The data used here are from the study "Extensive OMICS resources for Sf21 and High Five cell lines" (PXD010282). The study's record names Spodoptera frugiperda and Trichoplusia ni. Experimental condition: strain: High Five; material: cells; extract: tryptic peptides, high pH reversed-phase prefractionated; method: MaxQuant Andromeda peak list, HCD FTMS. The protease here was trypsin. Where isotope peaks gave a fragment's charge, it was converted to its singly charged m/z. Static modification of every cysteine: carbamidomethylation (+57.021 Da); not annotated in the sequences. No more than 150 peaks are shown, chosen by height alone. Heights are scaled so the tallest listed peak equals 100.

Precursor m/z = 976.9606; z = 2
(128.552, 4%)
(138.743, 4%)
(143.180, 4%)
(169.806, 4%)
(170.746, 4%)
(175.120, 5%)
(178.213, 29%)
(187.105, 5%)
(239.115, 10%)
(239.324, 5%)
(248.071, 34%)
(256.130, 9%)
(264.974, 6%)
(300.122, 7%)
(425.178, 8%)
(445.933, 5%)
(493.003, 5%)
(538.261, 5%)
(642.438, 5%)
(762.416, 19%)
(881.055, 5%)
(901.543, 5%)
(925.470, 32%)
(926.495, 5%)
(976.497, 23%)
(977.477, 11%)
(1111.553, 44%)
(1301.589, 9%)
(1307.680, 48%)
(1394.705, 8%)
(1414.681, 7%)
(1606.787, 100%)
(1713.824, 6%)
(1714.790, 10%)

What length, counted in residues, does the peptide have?
17 amino acid residues.

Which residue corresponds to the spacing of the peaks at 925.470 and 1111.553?
gap=186.083; residue=tryptophan (W); residue mass=186.079

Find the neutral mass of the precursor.
From (m/z − 1.00728) × 2 we get 1951.907 Da.

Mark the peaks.
y1: 175.120
b2: 248.071
internal PDS: 300.122
y7: 762.416
y8: 925.470
y9: 1111.553
y11: 1307.680
y12: 1394.705
y14: 1606.787

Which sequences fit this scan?
SCVPDSPVWYSTQALSR
ID confidence: 0.99

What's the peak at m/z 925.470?
m/z 925.470 is identified as y8, representing the last 8 residues (YSTQALSR), charge 1+.

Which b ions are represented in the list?
b2.

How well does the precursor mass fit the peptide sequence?
Calc. m/z 976.9622, error -1.6 ppm.

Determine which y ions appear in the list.
y1, y7, y8, y9, y11, y12 and y14.